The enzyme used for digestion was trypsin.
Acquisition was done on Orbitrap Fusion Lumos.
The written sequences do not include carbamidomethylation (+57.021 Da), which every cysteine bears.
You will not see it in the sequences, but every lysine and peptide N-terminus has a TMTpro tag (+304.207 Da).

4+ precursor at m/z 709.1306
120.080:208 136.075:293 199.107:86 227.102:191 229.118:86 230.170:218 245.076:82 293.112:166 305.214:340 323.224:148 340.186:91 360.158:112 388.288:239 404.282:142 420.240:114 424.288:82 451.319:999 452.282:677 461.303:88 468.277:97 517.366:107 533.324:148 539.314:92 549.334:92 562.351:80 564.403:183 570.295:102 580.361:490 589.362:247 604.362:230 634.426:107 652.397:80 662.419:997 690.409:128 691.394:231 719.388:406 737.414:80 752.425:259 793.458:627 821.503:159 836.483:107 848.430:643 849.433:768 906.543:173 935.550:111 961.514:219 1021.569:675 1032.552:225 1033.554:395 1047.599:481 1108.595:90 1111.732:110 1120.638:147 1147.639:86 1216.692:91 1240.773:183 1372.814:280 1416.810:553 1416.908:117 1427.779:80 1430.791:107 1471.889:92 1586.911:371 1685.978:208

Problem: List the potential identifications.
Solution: FPLMLDVYELCTPELQEK (0.99)

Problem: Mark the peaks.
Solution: 120.08 = Imm-F; 136.08 = Imm-Y; 199.11 = int. TP; 227.10 = int. PE; 229.12 = int. LD; 293.11 = int. YE; 305.21 = intact tag; 340.19 = int. PEL; 360.16 = int. MLD; 424.29 = a1; 451.32 = y1; 452.28 = b1; 549.33 = b2; 562.35 = y2-18; 570.30 = int. PLMLD; 580.36 = y2; 634.43 = a3; 662.42 = b3; 690.41 = y3-18; 691.39 = y3-17; 793.46 = b4; 821.50 = y4; 848.43 = y11-18(2+); 906.54 = b5; 1021.57 = b6; 1047.60 = y6; 1120.64 = b7
Likely also present: DLADELALVDVMEDKLK (4+), giving 533.32 = b2; 564.40 = y2; 604.36 = b3; 719.39 = b4; 961.51 = b6; 1032.55 = b7; 1111.73 = y4; 1240.77 = y5